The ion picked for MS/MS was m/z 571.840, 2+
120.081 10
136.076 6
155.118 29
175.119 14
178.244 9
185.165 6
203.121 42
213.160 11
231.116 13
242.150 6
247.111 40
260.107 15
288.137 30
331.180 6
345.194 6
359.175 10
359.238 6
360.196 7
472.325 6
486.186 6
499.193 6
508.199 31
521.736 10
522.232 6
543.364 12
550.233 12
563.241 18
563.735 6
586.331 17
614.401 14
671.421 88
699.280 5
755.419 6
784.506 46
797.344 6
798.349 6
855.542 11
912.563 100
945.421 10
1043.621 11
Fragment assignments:
m/z 175.119: y1+
m/z 203.121: a2+
m/z 231.116: b2+
m/z 242.150: int GAL
m/z 260.107: int MGA
m/z 288.137: b3+
m/z 331.180: a4+
m/z 359.175: b4+
m/z 359.238: y3+
m/z 472.325: y4+
m/z 543.364: y5+
m/z 614.401: y6+
m/z 671.421: y7+
m/z 784.506: y8+
m/z 855.542: y9+
m/z 912.563: y10+
Leading candidate: VMGALGAALLAR
Estimated confidence: 99%
Monoisotopic mass: 1141.6641 Da
Explained intensity: 60%
Bond coverage: 9 of 11
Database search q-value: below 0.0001

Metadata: Organism of origin: Moorella thermoacetica ATCC 39073. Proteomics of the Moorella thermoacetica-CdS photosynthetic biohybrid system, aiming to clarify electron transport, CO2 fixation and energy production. Recorded for this sample: strain: ATCC 39073. Cleaved with trypsin. Precursors were fragmented using HCD; instrument: Orbitrap Fusion Lumos.